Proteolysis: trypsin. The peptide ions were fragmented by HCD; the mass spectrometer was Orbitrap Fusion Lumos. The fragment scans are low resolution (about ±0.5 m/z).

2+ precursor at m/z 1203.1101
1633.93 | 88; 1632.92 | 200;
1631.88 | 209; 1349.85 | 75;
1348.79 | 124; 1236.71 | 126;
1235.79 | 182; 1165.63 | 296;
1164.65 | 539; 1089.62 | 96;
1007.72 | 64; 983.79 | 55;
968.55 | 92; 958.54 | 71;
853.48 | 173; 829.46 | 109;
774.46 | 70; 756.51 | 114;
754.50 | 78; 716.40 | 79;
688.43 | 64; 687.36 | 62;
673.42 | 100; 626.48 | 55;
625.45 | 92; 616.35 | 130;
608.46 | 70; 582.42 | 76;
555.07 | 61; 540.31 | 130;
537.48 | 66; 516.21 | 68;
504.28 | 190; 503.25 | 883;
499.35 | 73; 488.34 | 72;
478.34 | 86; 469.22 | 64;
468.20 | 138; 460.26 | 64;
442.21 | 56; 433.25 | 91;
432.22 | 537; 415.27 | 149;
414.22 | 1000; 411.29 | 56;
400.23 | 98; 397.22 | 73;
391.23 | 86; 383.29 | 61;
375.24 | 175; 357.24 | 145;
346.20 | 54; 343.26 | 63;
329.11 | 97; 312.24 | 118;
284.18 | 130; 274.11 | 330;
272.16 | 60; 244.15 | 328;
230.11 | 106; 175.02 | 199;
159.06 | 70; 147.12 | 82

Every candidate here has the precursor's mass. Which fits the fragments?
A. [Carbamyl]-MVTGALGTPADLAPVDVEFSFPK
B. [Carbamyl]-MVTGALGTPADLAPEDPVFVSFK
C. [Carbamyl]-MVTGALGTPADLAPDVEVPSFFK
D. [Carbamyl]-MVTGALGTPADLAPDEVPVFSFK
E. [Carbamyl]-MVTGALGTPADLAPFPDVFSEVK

Option: A; peptide: [Carbamyl]-MVTGALGTPADLAPVDVEFSFPK.

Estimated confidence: probable, 90%
Peaks accounted for: 147.12 is y1 or a1, 175.02 is b1, 244.15 is y2, 274.11 is b2, 357.24 is b3-H2O, 375.24 is b3, 391.23 is y3, 414.22 is b4-H2O, 415.27 is b4-H2O isotope, 432.22 is b4, 433.25 is b4 isotope, 460.26 is y4-H2O, 478.34 is y4, 503.25 is b5, 504.28 is b5 isotope, 608.46 is y5-NH3, 616.35 is b6, 625.45 is y5, 673.42 is b7, 754.50 is y6, 756.51 is b8-H2O, 774.46 is b8, 853.48 is y7 or b9-H2O, 968.55 is y8, 1164.65 is y10, 1165.63 is y10 isotope, 1235.79 is y11, 1236.71 is y11 isotope, 1348.79 is y12, 1349.85 is y12 isotope, 1631.88 is y15, 1632.92 is y15 isotope